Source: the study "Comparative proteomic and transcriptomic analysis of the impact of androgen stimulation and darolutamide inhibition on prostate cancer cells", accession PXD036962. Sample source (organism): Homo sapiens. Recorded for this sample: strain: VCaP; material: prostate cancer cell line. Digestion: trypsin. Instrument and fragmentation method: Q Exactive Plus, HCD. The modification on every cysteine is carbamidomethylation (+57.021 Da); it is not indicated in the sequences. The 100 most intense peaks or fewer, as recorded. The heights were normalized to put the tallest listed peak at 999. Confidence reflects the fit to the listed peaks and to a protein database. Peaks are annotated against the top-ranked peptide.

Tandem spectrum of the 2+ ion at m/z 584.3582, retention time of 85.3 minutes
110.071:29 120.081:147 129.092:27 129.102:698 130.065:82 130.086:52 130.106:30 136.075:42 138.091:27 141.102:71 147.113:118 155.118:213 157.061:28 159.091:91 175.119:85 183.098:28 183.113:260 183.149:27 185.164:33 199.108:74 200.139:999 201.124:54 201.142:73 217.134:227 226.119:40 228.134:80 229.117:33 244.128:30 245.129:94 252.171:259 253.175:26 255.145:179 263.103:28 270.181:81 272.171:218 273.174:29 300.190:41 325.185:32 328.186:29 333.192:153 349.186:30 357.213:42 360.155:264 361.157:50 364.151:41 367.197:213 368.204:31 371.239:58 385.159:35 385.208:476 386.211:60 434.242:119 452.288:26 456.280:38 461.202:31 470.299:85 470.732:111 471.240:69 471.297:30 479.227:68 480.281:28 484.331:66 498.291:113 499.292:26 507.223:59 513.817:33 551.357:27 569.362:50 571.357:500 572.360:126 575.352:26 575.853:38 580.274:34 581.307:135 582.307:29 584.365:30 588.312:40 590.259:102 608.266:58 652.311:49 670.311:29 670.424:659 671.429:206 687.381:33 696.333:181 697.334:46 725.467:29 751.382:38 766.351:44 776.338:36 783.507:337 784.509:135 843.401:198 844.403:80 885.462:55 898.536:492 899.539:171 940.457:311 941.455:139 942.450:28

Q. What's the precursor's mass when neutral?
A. 1166.702 Da = 2 × (m/z − 1.00728).

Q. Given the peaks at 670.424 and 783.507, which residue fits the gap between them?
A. Here the gap is 113.083, a match for leucine or isoleucine (L/I) with its residue mass of 113.084.

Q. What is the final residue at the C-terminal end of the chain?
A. R, arginine.

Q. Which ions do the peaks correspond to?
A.
y(1)	175.119
y(2)	272.171
y(3)	371.239
y(5)	571.357
y(6)	670.424
y(7)	783.507
y(8)	898.536
y(9)++	513.817
b(2)	270.181
b(3)	385.208
b(4)	498.291
y(2)-NH3	255.145
b(2)-H2O	252.171
b(3)-H2O	367.197
b(4)-H2O	480.281
a(3)	357.213
a(4)	470.299
prec-H2O++	575.352
internal IVS	300.190
internal DIV	328.186
internal KDIV	456.280
b(2)-H2O isotope	253.175
y(2) isotope	273.174
b(3)-H2O isotope	368.204
b(3) isotope	386.211
b(4) isotope	499.292
y(5) isotope	572.360
y(6) isotope	671.429
y(7) isotope	784.509
y(8) isotope	899.539

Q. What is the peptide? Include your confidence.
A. (fo)-LKDIVSLVPR (90%)

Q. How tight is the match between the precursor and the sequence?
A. Calculated m/z: 584.3584; error: -0.4 ppm.

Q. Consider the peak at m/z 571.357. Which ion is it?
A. m/z 571.357 is y(5): the last 5 residues (SLVPR), charge 1+.